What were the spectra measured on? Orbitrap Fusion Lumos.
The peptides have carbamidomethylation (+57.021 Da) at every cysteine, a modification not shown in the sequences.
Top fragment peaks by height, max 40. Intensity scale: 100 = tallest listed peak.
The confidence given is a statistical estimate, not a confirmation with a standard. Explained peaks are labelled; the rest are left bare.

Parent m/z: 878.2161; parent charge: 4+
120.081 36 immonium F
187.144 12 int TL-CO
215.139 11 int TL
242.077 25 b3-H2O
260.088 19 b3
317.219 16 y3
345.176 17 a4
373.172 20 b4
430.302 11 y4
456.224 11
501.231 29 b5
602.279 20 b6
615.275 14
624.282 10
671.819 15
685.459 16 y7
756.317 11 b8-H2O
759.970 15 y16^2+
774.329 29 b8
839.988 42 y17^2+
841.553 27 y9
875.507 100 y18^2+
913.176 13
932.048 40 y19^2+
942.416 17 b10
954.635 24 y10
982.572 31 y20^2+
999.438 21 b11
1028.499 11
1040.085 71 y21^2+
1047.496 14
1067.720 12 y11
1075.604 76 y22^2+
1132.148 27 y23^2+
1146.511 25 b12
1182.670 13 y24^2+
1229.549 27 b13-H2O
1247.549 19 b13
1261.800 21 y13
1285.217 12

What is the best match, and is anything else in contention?
DSGLQTGDPAGFTLADTLACGTVGHIIGVGVVLGLK, probability 99%